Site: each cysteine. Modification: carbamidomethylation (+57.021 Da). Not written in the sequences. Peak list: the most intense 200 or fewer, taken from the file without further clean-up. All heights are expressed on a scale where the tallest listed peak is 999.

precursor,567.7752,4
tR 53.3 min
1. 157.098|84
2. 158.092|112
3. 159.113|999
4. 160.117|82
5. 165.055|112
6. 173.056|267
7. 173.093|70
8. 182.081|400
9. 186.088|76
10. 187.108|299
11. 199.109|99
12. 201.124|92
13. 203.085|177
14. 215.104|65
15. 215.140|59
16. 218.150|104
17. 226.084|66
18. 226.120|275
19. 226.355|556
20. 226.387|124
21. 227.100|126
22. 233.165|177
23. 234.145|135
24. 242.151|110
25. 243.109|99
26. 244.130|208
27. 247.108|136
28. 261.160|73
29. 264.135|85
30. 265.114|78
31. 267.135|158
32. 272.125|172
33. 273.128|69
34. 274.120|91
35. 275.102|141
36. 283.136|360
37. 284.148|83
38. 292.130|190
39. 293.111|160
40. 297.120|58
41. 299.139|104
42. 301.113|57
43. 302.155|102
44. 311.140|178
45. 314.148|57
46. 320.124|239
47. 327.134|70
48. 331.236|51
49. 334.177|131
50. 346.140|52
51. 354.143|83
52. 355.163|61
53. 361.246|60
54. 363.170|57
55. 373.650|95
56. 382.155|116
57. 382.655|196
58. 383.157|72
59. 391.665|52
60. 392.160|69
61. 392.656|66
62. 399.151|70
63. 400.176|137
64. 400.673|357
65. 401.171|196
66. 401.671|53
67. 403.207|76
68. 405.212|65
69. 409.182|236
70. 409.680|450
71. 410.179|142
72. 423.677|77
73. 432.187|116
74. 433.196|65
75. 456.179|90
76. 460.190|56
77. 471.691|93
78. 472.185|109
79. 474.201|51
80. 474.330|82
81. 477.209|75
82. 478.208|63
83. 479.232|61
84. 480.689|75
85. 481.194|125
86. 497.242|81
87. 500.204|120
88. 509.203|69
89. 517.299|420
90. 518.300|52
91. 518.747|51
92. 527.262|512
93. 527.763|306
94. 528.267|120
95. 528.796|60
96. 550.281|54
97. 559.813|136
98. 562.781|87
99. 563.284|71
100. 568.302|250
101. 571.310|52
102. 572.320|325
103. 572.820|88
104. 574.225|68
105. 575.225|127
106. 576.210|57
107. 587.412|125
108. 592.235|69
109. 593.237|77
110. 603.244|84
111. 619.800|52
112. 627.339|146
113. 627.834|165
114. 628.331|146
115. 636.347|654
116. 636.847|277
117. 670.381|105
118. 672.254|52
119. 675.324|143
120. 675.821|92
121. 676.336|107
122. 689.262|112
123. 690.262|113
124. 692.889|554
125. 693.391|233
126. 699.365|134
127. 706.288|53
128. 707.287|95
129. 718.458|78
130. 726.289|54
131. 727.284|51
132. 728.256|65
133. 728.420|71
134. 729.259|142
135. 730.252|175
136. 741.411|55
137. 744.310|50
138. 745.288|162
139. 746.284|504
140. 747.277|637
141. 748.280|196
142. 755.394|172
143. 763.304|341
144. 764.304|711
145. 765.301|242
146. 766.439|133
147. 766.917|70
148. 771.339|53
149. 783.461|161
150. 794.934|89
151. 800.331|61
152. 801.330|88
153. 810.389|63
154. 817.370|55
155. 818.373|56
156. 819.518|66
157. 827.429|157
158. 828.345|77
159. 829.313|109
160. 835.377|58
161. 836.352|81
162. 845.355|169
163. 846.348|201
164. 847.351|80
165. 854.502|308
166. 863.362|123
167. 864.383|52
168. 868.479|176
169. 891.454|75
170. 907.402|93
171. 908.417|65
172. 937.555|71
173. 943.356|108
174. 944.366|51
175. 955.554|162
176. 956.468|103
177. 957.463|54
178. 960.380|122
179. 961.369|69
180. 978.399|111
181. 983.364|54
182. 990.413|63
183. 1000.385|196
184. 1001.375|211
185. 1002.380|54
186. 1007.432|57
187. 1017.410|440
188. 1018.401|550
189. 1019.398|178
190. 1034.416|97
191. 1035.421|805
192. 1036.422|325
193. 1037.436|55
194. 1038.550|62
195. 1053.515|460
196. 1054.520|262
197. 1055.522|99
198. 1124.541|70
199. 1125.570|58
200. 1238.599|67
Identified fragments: 218.150 -> y2 +AK, 331.236 -> y3 +L, 699.365 -> y6 +ACH, 827.429 -> y7 +Q, 956.468 -> y8 +E, 1053.515 -> y9 +P, 527.262 -> y9 2+, 1124.541 -> y10 +A, 562.781 -> y10 2+, 1238.599 -> y11 +N, 619.800 -> y11 2+, 187.108 -> b2 +SV, 334.177 -> b3 +F, 497.242 -> b4 +Y, 201.124 -> y2-NH3, 810.389 -> y7-NH3, 518.747 -> y9-NH3 2+, 675.324 -> y12-NH3 2+, 479.232 -> b4-H2O, 771.339 -> b6-H2O, 159.113 -> a2, 160.117 -> a2 M+1, 527.763 -> y9 2+ M+1, 528.267 -> y9 2+ M+2, 563.284 -> y10 2+ M+1, 675.821 -> y12-NH3 2+ M+1, 957.463 -> y8 M+1, 1054.520 -> y9 M+1, 1055.522 -> y9 M+2
Interpretation: SVFYYEIQNAPEQACHLAK
Match confidence: 0.90
Modifications: only the fixed ones
Elemental formula: C102H150N26O31S
Error: +1.6 ppm
Intensity explained: 16%
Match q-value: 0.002
Protein: 14-3-3 protein gamma (YWHAG, P61981)
Position in protein: 180-198
Taxon: Homo sapiens
Specificity: one end was not made by the enzyme

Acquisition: The biological source of the sample is Homo sapiens. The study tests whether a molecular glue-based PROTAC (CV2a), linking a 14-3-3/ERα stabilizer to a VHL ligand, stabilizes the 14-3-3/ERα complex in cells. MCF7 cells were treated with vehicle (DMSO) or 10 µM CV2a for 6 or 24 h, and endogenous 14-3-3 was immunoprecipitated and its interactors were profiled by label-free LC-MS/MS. Conditions of this sample: strain: MCF7; material: cells; extract: pan-14-3-3 immunoprecipitation. Cleaved with trypsin. Instrument: Orbitrap Exploris 480; fragmentation: HCD.